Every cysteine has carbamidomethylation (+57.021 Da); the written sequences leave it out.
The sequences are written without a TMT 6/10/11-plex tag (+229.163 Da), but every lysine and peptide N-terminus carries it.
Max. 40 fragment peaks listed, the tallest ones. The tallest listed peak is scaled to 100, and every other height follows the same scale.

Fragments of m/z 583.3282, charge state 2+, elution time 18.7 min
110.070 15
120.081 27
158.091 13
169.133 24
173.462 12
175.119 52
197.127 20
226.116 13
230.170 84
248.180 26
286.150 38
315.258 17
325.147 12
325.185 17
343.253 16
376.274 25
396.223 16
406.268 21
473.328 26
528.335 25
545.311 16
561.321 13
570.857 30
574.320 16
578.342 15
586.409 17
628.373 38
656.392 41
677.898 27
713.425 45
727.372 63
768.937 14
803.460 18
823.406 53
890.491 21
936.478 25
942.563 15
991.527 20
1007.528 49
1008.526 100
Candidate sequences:
1. IGQQFSTR	99%
Error: -3.1 ppm
Explained intensity: 34%
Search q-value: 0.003
Precursor neutral mass: 1164.642 Da
Order taken from the database: G2-Q3
Fragment annotation: 120.081 = immonium F, 158.091 = y1-NH3, 175.119 = y1, 230.170 = cleaved tag, 315.258 = a1, 343.253 = b1, 528.335 = b3, 574.320 = precursor-H2O++, 656.392 = b4, 803.460 = b5, 823.406 = y7, 890.491 = b6

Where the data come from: The sample material stems from Arabidopsis thaliana. Conditions of this sample: material: seedling. Protein cleavage by trypsin. Instrument = Q Exactive; fragmentation = HCD.